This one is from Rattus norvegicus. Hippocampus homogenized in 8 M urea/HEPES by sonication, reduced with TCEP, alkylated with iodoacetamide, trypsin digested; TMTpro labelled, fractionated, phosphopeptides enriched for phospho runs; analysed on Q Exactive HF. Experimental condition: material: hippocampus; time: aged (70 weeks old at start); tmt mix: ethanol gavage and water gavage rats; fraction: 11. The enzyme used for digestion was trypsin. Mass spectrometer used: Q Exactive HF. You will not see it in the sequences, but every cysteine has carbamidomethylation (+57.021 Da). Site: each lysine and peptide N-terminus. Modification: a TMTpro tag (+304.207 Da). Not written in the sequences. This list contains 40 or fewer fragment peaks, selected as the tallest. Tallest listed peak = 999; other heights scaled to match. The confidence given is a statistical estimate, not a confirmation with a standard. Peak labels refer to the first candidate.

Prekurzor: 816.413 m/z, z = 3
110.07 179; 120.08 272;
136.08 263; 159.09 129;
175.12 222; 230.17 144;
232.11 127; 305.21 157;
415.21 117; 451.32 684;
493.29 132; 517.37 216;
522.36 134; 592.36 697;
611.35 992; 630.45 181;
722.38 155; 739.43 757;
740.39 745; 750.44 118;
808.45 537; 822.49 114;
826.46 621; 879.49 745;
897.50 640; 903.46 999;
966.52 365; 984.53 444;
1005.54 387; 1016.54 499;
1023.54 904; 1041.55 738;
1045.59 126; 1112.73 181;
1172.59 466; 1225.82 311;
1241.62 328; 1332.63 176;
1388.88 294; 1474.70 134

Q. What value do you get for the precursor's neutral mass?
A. The calculation (m/z − 1.00728) × 3 returns 2446.217 Da.

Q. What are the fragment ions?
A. y1 +K 451.32, y2 +C 611.35, y3 +E 740.39, y4 +Y 903.46, y5 +L 1016.54, b2 +ST 493.29, b3 +V 592.36, b4 +F 739.43, b5 +S 826.46, b6 +A 897.50, b7 +S 984.53, b8 +G 1041.55, b9 +M 1172.59, b10 +C 1332.63, y3-H2O 722.38, b5-H2O 808.45, b6-H2O 879.49, b7-H2O 966.52, b8-H2O 1023.54, imm. F 120.08, imm. Y 136.08, cleaved tag 305.21

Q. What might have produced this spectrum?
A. STVFSASGMCVLYECK
Est. probability: 99%